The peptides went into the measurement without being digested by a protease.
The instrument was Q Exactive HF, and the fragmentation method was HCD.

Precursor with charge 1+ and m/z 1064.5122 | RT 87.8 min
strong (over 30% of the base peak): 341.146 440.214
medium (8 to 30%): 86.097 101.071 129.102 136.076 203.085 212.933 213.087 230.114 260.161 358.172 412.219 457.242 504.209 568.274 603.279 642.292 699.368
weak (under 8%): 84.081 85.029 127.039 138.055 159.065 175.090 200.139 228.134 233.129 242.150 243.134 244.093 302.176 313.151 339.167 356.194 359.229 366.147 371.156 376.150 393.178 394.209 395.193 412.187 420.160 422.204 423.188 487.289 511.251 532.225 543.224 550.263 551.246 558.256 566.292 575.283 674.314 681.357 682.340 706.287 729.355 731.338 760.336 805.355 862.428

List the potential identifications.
{"AMYPDQVQL": "near certain, 99%"}

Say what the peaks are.
341.146 → internal PDQ
440.214 → internal PDQV
699.368 → y6
136.076 → imm. Y
568.274 → internal PDQVQ
504.209 → internal YPDQ
86.097 → imm. L/I
203.085 → b2
260.161 → y2
101.071 → imm. Q
706.287 → b6
682.340 → y6-NH3
862.428 → y7
376.150 → internal YPD
805.355 → b7
366.147 → b3
242.150 → y2-H2O
487.289 → y4
681.357 → y6-H2O
359.229 → y3
175.090 → a2
356.194 → internal QVQ

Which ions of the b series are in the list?
b2, b3, b6 and b7.